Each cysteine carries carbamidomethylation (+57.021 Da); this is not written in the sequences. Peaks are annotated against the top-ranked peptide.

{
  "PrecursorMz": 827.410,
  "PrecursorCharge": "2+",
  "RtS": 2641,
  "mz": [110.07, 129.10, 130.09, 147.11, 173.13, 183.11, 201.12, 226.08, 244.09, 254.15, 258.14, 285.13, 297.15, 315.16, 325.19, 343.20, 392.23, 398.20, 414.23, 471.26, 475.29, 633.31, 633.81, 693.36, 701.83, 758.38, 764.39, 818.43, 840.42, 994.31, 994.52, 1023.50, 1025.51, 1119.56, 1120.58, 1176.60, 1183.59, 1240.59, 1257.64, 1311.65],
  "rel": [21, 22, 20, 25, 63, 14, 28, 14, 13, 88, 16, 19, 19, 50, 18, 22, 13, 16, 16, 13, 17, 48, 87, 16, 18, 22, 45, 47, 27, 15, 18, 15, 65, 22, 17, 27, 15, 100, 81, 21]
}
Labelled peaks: y(1) +K at 147.11 | y(4) +QLS at 475.29 | y(6) +AM(ox) at 693.36 | y(7) +F at 840.42 | y(9) +GQ at 1025.51 | y(11) +GT at 1183.59 | y(12) +G at 1240.59 | y(13) +A at 1311.65 | b(2) +VT at 201.12 | b(4) +AA at 343.20 | b(5) +A at 414.23 | b(6) +G at 471.26 | y(1)-H2O at 129.10 | y(1)-NH3 at 130.09 | y(12)-CH4SO at 1176.60 | b(2)-H2O at 183.11 | b(3)-H2O at 254.15 | b(4)-H2O at 325.19 | a(2) at 173.13 | int. TAAA at 315.16
Suggested sequence: VTAAAGGTGQFAM(ox)QLSK
P(correct): 90%
Modifications: oxidation on M13; Chemical formula: C70H116N20O24S; Calculated monoisotopic mass: 1652.8192 Da; Intensity explained: 54%; Bond coverage: 9 of 16; Taxon: Homo sapiens; Residues whose order the peaks leave open: V1-T2, G7-T8, G9-Q10, A12-M13, Q14-S16

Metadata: Sample from Homo sapiens. Precursors were fragmented using HCD.